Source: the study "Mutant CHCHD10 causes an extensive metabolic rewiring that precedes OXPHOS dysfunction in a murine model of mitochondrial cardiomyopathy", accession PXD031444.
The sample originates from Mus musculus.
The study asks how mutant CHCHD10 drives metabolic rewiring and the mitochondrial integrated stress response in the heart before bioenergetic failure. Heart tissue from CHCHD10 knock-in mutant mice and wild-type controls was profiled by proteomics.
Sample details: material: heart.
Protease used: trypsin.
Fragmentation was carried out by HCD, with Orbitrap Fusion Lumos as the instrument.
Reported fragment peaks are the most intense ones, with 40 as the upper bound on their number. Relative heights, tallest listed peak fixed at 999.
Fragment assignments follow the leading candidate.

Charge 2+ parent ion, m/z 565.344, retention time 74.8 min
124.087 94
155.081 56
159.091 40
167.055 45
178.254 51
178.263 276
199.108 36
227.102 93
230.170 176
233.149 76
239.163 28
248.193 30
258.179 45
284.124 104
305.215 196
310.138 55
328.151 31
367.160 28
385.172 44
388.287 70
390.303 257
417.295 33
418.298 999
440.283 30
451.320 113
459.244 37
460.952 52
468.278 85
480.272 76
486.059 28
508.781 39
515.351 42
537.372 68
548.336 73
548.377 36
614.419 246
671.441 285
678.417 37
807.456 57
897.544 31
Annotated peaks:
233.149 y2
459.244 y4
418.298 b1
515.351 b2
614.419 b3
671.441 b4
897.544 b6
390.303 a1
155.081 GP internal
199.108 PE-CO internal
227.102 PE internal
284.124 GPE internal
310.138 PET-H2O internal
328.151 PET internal
385.172 GPET internal
305.215 whole tag
Peptide: [TMTpro]-IPVGPETL
Probability: 0.95
Competing matches: n/a
Molecular formula: C46[13C]7H89N9[15N]2O15
Theoretical neutral mass: 1128.6715 Da
Backbone bonds with an ion: 5 of 7
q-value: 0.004
Source protein: ATP synthase F(1) complex catalytic subunit beta, mitochondrial (Atp5f1b, P56480)
Protein positions: 134-141
Taxon: Mus musculus
Peptide ends: one end was not made by the enzyme
Residues whose order the peaks leave open: P5-E6, T7-L8